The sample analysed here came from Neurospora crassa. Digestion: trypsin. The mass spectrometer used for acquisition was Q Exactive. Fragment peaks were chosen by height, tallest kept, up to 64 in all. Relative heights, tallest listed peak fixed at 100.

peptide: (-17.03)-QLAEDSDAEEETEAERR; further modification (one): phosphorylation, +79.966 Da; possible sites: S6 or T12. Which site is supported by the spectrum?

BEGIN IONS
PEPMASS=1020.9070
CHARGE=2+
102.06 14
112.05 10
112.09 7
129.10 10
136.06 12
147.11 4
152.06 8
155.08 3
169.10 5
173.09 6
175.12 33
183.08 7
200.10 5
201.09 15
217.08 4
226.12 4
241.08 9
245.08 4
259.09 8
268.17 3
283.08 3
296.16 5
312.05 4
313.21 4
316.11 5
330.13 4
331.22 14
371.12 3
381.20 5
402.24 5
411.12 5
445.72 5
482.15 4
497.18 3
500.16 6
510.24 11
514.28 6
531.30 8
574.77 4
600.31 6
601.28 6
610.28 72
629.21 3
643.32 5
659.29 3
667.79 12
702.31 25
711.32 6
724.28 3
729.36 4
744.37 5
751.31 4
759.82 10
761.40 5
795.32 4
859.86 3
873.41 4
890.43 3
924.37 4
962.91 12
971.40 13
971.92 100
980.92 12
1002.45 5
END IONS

Site = S6; peptide = (-17.03)-QLAEDS(+79.97)DAEEETEAERR. On the basis of y8++ at 510.24, y10++ at 610.28 and y11++ at 667.79, the site that fits is S6, not T12.

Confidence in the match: secure, 99%
Peak identities:
p-H3PO4++: 971.92
y10++: 610.28
y1+: 175.12
y12-H3PO4++: 702.31
AE internal: 201.09
immonium E: 102.06
y2+: 331.22
y11++: 667.79
y8++: 510.24
y13-H3PO4++: 759.82
EE-H2O internal: 241.08
EE internal: 259.09
y4+: 531.30
AE-H2O internal: 183.08
immonium R-NH3: 112.09
y10-H2O++: 601.28
y4-NH3+: 514.28
AE-CO internal: 173.09
y8-NH3+: 1002.45
y6-NH3+: 744.37
AED internal: 316.11
b3+: 296.16
y5-NH3+: 643.32
y9++: 574.77
ED internal: 245.08
y7-NH3+: 873.41
b8-H3PO4+: 795.32
AEE internal: 330.13
ED-CO internal: 217.08
y2-H2O+: 313.21
a3+: 268.17
y11-NH3++: 659.29
b7-H3PO4+: 724.28
y7+: 890.43
y15-H3PO4++: 859.86